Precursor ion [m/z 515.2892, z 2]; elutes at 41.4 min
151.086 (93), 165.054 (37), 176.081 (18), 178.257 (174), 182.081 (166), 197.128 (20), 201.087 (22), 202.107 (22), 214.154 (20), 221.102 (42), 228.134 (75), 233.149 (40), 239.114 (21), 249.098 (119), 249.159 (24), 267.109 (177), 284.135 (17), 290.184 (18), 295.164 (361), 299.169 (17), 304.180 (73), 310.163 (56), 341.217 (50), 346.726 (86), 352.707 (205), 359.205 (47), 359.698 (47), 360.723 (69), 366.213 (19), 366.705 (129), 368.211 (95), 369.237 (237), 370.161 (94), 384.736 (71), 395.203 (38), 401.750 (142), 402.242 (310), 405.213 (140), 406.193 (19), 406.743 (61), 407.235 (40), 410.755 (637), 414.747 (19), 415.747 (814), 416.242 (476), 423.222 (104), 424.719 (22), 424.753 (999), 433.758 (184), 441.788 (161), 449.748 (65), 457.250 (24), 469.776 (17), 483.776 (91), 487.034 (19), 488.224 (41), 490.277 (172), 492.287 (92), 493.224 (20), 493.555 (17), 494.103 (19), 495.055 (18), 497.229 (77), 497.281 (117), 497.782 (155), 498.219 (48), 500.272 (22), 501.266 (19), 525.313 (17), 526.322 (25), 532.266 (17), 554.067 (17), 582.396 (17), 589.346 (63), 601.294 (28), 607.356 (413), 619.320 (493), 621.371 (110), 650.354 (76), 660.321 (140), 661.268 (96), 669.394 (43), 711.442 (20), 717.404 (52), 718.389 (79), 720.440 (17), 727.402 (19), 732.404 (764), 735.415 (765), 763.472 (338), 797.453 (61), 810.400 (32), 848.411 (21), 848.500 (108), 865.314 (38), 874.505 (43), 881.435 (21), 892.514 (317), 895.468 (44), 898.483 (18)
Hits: {"HEKLVQLY": "99%"}
Chemical formula: C48H76N12O13
Cleavages seen: 6 of 7
Precursor neutral mass: 1028.564 Da
Fragment annotation:
  182.08 y1+
  228.13 internal-VQ
  239.11 a2+
  249.10 b2-H2O+
  267.11 b2+
  295.16 y2+
  304.18 b5++
  341.22 internal-LVQ
  359.21 b6-H2O++
  359.70 b6-NH3++
  368.21 b6++
  395.20 b3+
  405.21 y3-H2O+
  406.19 y3-NH3+
  415.75 b7-H2O++
  416.24 b7-NH3++
  423.22 y3+
  424.75 b7++
  490.28 b4-H2O+
  589.35 b5-H2O+
  607.36 b5+
  717.40 b6-H2O+
  718.39 b6-NH3+
  735.42 b6+
  763.47 y6+
  848.50 b7+
  874.51 y7-H2O+
  892.51 y7+

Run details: Organism: Homo sapiens. Sample conditions: material: brain tumor tissue; clinical group: medulloblastoma; extract: HLA class I immunoprecipitation (W6/32). The workflow contained no protease digestion step. Instrument = Orbitrap Fusion Lumos; fragmentation = CID.